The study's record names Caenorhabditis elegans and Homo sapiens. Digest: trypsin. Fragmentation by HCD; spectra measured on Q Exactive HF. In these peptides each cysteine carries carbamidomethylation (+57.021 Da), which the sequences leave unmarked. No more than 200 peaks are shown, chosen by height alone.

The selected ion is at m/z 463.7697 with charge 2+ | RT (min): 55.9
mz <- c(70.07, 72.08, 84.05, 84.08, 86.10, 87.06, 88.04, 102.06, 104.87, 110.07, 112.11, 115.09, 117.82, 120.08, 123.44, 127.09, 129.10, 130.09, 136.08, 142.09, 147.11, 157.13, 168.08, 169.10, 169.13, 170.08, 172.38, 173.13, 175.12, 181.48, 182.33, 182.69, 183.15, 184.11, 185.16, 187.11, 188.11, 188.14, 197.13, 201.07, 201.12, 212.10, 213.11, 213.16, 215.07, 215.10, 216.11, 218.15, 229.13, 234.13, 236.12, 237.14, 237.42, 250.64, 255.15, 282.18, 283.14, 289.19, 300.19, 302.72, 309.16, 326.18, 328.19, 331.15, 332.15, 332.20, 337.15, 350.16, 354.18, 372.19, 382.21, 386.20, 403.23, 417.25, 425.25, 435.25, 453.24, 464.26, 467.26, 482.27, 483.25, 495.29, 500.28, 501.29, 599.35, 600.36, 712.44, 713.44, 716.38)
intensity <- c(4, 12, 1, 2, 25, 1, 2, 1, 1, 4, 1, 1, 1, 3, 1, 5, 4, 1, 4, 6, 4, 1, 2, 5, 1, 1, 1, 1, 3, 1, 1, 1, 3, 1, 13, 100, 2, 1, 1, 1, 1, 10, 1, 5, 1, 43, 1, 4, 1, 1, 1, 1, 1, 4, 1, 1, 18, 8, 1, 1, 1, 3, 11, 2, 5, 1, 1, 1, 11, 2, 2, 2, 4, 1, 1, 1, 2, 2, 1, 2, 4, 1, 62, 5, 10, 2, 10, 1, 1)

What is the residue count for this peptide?
9 amino acid residues.

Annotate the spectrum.
- 147.11: y1 +K
- 218.15: y2 +A
- 289.19: y3 +A
- 403.23: y4 +N
- 500.28: y5 +P
- 250.64: y5 2+
- 599.35: y6 +V
- 712.44: y7 +L
- 215.10: b2 +DV
- 328.19: b3 +L
- 129.10: y1-H2O
- 130.09: y1-NH3
- 201.12: y2-NH3
- 386.20: y4-NH3
- 483.25: y5-NH3
- 88.04: a1
- 187.11: a2
- 300.19: a3
- 169.13: internal-VP-CO
- 184.11: internal-PN-CO
- 185.16: internal-VL-CO
- 197.13: internal-VP
- 212.10: internal-PN
- 213.16: internal-VL
- 283.14: internal-PNA
- 354.18: internal-PNAA
- 382.21: internal-VPNA
- 70.07: immonium P
- 72.08: immonium V
- 84.08: immonium K-NH3
- 86.10: immonium L/I
- 87.06: immonium N
- 188.11: a2 isotope
- 213.11: internal-PN isotope
- 216.11: b2 isotope
- 501.29: y5 isotope
- 600.36: y6 isotope
- 713.44: y7 isotope

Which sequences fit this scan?
DVLVPNAAK
Certainty: 99%
Close rivals: n/a

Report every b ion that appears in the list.
b2 and b3.

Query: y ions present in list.
y1, y2, y3, y4, y5, y6 and y7.